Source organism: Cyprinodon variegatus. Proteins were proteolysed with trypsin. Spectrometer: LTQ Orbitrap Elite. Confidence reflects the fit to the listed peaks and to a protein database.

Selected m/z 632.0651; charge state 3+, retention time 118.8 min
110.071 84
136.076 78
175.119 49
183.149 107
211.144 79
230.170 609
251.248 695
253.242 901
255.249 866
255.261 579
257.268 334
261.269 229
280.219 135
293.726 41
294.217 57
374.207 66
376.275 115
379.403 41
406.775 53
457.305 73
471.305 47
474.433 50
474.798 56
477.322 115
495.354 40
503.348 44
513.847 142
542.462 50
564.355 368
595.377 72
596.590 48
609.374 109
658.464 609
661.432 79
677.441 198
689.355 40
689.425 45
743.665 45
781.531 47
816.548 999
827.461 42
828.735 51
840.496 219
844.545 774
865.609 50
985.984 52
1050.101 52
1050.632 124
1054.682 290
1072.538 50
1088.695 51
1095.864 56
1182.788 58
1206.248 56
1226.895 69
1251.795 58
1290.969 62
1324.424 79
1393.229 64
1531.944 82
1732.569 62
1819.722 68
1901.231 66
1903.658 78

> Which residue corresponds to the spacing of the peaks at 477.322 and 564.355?
The interval measures 87.033 and matches serine (S), residue mass 87.032.

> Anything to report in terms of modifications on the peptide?
Yes, as follows: a TMT 6/10/11-plex tag on the N-terminus, a TMT 6/10/11-plex tag on K1 and a TMT 6/10/11-plex tag on K10.

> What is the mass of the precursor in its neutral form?
A neutral mass of 1893.173 Da follows from (m/z − 1.00728) × 3.

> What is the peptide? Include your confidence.
1. [TMT6plex]-K[TMT6plex]AWPLYLSTK[TMT6plex] (very high, 99%)

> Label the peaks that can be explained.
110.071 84 none
136.076 78 immonium Y
175.119 49 none
183.149 107 none
211.144 79 none
230.170 609 tag ion
251.248 695 none
253.242 901 none
255.249 866 none
255.261 579 none
257.268 334 none
261.269 229 none
280.219 135 none
293.726 41 none
294.217 57 b1²⁺
374.207 66 PLY internal
376.275 115 y1
379.403 41 none
406.775 53 none
457.305 73 none
471.305 47 b4²⁺
474.433 50 none
474.798 56 none
477.322 115 y2
495.354 40 none
503.348 44 none
513.847 142 none
542.462 50 none
564.355 368 y3
595.377 72 none
596.590 48 none
609.374 109 b6²⁺
658.464 609 b2
661.432 79 none
677.441 198 y4
689.355 40 none
689.425 45 none
743.665 45 none
781.531 47 none
816.548 999 a3
827.461 42 none
828.735 51 none
840.496 219 y5
844.545 774 b3
865.609 50 none
985.984 52 none
1050.101 52 none
1050.632 124 y7
1054.682 290 b5
1072.538 50 none
1088.695 51 none
1095.864 56 none
1182.788 58 none
1206.248 56 none
1226.895 69 none
1251.795 58 none
1290.969 62 none
1324.424 79 none
1393.229 64 none
1531.944 82 none
1732.569 62 none
1819.722 68 none
1901.231 66 none
1903.658 78 none

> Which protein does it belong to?
Isocitrate dehydrogenase [NADP] (A0A3Q2C9H4), residues 202 to 211.

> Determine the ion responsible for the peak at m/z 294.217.
What appears at m/z 294.217 is b1²⁺, namely the first residue (K), charge 2+.

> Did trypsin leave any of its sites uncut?
1 found, after K1.

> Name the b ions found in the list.
b1, b2, b3, b4, b5 and b6.